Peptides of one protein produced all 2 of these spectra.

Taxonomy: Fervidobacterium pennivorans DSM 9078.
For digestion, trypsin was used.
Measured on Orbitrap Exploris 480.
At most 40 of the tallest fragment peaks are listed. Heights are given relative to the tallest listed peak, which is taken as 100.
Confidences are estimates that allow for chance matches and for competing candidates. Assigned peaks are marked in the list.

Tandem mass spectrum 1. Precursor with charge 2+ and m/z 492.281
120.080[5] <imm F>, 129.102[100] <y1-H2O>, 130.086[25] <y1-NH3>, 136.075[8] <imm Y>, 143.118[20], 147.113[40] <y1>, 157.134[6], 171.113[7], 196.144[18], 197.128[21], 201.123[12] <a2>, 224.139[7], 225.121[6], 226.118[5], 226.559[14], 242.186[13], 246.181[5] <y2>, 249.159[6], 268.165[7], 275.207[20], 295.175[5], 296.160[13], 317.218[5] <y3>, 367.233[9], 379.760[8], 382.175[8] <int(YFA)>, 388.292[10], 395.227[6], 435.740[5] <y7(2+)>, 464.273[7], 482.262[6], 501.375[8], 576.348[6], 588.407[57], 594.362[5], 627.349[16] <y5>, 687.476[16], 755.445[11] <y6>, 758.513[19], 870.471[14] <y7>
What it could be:
- LDKYFAVK, 99%

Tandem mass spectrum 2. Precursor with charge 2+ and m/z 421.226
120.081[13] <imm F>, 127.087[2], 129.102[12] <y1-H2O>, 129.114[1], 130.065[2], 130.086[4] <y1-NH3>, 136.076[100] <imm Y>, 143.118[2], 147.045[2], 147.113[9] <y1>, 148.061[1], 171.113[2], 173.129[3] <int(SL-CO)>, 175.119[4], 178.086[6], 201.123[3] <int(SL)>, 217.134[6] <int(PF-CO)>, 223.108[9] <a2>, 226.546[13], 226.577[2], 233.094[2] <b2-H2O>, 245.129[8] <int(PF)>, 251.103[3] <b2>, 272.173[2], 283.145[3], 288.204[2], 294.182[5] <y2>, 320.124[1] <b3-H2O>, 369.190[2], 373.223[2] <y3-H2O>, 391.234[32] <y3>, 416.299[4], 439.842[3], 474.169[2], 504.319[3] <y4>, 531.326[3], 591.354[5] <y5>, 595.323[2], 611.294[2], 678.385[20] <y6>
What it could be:
- YSSLPFK, 99%

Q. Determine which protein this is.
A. Carbohydrate ABC transporter substrate-binding protein, CUT1 family (Ferpe_0815, H9UBN8).

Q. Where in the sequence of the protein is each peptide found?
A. YSSLPFK (264-270), LDKYFAVK (338-345).

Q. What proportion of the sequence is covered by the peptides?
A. Coverage 3% (15/434 residues).